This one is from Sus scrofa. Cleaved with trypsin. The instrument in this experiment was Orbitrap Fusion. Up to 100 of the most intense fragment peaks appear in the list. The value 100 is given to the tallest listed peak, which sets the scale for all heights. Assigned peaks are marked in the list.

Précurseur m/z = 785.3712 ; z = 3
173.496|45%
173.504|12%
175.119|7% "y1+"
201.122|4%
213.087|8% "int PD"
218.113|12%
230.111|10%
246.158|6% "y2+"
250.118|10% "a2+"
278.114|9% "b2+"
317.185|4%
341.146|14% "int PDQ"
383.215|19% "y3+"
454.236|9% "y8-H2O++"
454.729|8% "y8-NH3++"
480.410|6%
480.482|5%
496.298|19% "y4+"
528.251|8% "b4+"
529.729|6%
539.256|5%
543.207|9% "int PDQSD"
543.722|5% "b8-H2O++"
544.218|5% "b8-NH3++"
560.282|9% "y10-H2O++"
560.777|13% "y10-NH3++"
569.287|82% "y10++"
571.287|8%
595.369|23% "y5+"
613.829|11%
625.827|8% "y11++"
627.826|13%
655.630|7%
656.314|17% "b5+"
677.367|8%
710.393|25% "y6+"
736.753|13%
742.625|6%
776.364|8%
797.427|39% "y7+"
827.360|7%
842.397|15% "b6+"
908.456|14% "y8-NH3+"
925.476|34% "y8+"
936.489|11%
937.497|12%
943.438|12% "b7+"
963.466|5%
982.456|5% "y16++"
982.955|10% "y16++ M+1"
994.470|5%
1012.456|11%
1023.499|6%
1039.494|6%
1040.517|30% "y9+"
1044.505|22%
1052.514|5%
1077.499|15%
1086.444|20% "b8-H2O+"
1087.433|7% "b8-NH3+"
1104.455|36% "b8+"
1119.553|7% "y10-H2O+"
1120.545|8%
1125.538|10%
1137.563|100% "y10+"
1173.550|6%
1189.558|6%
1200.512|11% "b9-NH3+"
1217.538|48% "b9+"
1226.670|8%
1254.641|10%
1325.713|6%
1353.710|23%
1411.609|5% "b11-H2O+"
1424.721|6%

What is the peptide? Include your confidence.
NYLHQWTC[Carboxymethyl]LPDQSDVIHAR (confidence 99%)

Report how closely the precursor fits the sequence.
Against the calculated m/z of 785.3709, the error is +0.3 ppm.